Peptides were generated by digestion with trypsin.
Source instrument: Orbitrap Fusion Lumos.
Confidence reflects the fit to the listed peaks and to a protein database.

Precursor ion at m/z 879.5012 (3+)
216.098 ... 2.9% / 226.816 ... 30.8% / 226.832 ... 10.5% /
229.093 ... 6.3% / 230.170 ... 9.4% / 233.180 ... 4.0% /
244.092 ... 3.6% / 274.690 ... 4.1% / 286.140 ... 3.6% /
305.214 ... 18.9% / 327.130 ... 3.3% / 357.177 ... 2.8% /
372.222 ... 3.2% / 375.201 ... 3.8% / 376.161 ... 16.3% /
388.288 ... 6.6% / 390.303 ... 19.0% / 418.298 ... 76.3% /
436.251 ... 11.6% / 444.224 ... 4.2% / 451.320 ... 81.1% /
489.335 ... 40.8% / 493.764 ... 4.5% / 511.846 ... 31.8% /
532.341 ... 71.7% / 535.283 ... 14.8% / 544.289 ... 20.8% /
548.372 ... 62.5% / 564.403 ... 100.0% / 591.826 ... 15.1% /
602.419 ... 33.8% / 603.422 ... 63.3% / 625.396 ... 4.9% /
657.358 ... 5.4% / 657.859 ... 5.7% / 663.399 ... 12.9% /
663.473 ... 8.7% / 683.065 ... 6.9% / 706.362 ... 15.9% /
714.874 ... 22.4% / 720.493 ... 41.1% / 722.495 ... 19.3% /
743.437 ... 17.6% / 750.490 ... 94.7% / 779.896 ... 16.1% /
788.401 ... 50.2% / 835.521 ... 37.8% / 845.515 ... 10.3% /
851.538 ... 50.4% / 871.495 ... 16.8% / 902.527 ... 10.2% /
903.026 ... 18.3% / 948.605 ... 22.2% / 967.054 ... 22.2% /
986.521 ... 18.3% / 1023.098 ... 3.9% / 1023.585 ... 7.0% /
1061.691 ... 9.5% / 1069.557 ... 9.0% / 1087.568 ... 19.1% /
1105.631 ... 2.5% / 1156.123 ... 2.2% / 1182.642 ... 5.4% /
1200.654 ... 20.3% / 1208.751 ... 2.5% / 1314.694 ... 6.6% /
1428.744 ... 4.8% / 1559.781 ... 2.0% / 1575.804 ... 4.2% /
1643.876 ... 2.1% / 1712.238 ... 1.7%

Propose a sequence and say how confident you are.
[TMTpro]-LNPNQDTINNFLLN[Deamidated]GVIK[TMTpro]
Confidence: high

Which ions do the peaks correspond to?
564.403 y2
451.320 y1
418.298 b1
532.341 b2
720.493 y4
835.521 y5
948.605 y6
1200.654 b8
1087.568 b7
390.303 a1
305.214 cleaved tag
986.521 b6
743.437 b4
871.495 b5
376.161 internal-NNF
1061.691 y7
1069.557 b7-H2O
663.473 y3
1314.694 b9
229.093 internal-NN
1182.642 b8-H2O
1428.744 b10
1575.804 b11
375.201 internal-NFL
244.092 internal-QD
286.140 internal-LN[Deamidated]G
216.098 internal-QD-CO
1208.751 y8